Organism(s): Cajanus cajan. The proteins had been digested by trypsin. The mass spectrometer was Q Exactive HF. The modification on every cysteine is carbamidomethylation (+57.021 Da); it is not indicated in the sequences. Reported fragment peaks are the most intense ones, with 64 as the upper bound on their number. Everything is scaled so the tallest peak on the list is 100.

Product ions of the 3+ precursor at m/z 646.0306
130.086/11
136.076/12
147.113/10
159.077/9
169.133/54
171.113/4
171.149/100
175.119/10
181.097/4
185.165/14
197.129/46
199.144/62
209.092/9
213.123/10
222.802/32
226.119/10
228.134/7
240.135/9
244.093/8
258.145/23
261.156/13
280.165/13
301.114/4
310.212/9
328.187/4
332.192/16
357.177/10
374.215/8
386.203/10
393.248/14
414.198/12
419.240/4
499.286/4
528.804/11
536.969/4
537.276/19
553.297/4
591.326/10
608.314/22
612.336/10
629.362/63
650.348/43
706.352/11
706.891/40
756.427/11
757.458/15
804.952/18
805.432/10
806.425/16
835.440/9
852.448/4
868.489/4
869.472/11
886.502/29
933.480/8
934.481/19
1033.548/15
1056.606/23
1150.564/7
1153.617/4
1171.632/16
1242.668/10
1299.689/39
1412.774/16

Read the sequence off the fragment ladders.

The neutral mass is 1935.070 Da for the 3+ precursor at m/z 646.0306.

The y-ion series, read from the C-terminus, with a start of 19.018 (water plus a proton):
y1 147.113: +128.095 = K
y2 261.156: +114.043 = N
y3 332.192: +71.036 = A
y? 629.362: +297.170 = a gap (residues unknown)
y? 757.458: +128.096 = K
y? 886.502: +129.044 = E
y? 1056.606: +170.104 = a gap that could be A + V, or G + L/I
y? 1171.632: +115.026 = D
y? 1242.668: +71.036 = A
y? 1299.689: +57.021 = G
y? 1412.774: +113.085 = L/I
What is left from the last y ion to MH+: 523.30 = a gap (residues unknown)

b series, N-terminal residue first, counted from a proton (1.007):
b2 199.144: +198.137 = possibly V + V
b3 328.187: +129.043 = E

Given the precursor mass, the b ion at 328.187 and the y ion at 1412.774 break bonds that are 196.12 apart: a gap that could be P + V

Sequence with mass gaps: <gap 198.137>E<gap 196.12>LGAD<gap 170.104>EK<gap 297.170>ANK. Read L as L or I.

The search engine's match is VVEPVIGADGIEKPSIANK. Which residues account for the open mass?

VV accounts for the 198.137 gap (calc. 198.137).
PV accounts for the 196.12 gap (calc. 196.121).
GI accounts for the 170.104 gap (calc. 170.106).
PSI accounts for the 297.170 gap (calc. 297.169).
Calculated mass 1935.068 Da; observed 1935.070 Da.

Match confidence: almost certain, 99%
Ion assignments: 130.086 (y1-NH3), 147.113 (y1), 169.133 (PV-CO internal), 171.113 (IG internal), 171.149 (a2), 197.129 (PV internal), 199.144 (b2), 244.093 (GAD internal), 258.145 (y5-NH3(2+)), 261.156 (y2), 301.114 (GADG internal), 310.212 (PVI internal), 328.187 (b3), 332.192 (y3), 357.177 (IGAD internal), 386.203 (SIAN internal), 528.804 (y10(2+)), 536.969 (y16(3+)), 553.297 (PVIGAD internal), 612.336 (y6-NH3), 629.362 (y6), 650.348 (y13(2+)), 706.891 (y14(2+)), 756.427 (y15(2+)), 757.458 (y7), 804.952 (y16(2+)), 868.489 (y8-H2O), 869.472 (y17(2+)), 886.502 (y8), 1056.606 (y10), 1153.617 (y11-H2O), 1171.632 (y11), 1242.668 (y12), 1299.689 (y13), 1412.774 (y14)